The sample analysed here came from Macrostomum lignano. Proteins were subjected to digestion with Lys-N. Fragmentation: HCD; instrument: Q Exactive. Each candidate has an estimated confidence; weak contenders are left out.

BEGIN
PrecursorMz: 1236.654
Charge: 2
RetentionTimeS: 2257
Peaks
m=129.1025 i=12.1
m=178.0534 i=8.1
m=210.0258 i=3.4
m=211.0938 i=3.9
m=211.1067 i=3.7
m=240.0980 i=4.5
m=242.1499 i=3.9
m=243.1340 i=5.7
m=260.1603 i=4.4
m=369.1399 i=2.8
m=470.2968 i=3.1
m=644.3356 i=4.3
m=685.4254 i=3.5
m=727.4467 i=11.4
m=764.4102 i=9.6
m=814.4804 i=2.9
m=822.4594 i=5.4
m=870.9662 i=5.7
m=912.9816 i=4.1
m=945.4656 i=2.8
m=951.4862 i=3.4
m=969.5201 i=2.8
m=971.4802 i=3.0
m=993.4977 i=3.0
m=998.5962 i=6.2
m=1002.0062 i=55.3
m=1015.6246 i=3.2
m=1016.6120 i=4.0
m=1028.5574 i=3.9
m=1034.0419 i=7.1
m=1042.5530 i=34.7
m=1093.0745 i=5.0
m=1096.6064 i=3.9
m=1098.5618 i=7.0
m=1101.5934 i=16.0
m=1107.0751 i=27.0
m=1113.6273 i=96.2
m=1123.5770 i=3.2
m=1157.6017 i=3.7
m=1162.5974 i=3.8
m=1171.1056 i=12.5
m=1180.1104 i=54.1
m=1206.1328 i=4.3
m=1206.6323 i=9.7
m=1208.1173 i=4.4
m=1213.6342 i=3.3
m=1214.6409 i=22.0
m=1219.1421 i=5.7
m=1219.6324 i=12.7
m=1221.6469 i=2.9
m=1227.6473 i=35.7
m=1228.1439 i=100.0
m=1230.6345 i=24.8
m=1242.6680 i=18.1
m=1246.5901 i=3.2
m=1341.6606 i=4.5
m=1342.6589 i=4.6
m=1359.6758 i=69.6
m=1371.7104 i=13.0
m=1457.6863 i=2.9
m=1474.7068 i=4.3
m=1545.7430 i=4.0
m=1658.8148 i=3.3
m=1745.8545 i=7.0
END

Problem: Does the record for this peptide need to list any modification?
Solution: Nope.

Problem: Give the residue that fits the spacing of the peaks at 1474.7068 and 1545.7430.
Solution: It works out to 71.0362, which fits alanine (A) (residue mass 71.0371).

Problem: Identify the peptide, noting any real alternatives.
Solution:
1) KVLETRSIADEERVNTLEEQL | 0.99

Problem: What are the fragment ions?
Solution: 260.16 is y2, 1101.59 is y9, 1230.63 is y10, 1359.68 is y11, 1474.71 is y12, 1545.74 is y13, 1658.81 is y14, 1745.85 is y15, 951.49 is y16^2, 1002.01 is y17^2, 470.30 is b4, 727.45 is b6, 814.48 is b7, 998.60 is b9, 1113.63 is b10, 1242.67 is b11, 1371.71 is b12, 764.41 is b13^2, 870.97 is b15^2, 1042.55 is b18^2, 1107.08 is b19^2, 1171.11 is b20^2, 242.15 is y2-H2O, 243.13 is y2-NH3, 1341.66 is y11-H2O, 1342.66 is y11-NH3, 1457.69 is y12-NH3, 993.50 is y17-NH3^2, 1096.61 is b10-NH3, 912.98 is b16-NH3^2, 969.52 is b17-NH3^2, 1034.04 is b18-NH3^2, 1098.56 is b19-NH3^2, 1162.60 is b20-NH3^2, 1227.65 is p-H2O^2, 1228.14 is p-NH3^2

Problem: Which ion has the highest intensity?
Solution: Ion p-NH3^2 is the peak at m/z 1228.1439: the whole peptide after loss of ammonia.

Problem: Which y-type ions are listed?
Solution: y2, y9, y10, y11, y12, y13, y14, y15, y16 and y17.

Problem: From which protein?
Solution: Tropomyosin (BOX15_Mlig001499g1, A0A267FWC7), residues 128 to 148 (not unique: other genes encoding it, 2).